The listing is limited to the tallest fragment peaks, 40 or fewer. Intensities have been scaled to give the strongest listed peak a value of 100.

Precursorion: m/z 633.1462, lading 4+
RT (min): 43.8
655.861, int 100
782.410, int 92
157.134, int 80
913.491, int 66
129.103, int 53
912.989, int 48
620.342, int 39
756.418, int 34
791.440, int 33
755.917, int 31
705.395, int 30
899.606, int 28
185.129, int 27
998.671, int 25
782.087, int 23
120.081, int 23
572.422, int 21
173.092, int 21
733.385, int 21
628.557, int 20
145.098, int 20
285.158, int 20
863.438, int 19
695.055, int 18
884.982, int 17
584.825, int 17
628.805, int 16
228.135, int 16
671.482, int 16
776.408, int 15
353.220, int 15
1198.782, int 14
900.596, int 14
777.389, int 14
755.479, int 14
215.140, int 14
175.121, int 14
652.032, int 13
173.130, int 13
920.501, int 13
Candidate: LNGLAVRVPTPNVSLVDLVAILKK, 0.90
PTMs: none
Calculated monoisotopic mass: 2528.5418 Da
Precursor error: +5.5 ppm
Source protein: Glyceraldehyde-3-phosphate dehydrogenase (DEACI_2591, A0A8S0X5T8)
Protein positions: 228-251
Organism: Acididesulfobacillus acetoxydans
Neutral mass: 2528.556 Da
Ions assigned:
m/z 129.103: y1-H2O+
m/z 228.135: b2+
m/z 285.158: b3+
m/z 572.422: y5+
m/z 671.482: y6+
m/z 899.606: y8+
m/z 998.671: y9+
m/z 1198.782: y11+

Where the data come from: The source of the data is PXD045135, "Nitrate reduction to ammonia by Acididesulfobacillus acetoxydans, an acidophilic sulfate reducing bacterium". Material from Acididesulfobacillus acetoxydans was analysed. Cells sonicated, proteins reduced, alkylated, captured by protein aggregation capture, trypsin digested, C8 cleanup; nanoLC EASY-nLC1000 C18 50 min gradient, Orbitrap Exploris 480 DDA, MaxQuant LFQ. Experimental condition: strain: DSM 29876; material: cells; medium: anoxic basal medium with glycerol and yeast extract; time: mid-exponential phase; treatment: sulfate as electron acceptor (20 mM sulfate). The protease used was trypsin. Tandem mass spectra were obtained on Orbitrap Exploris 480 by means of HCD fragmentation.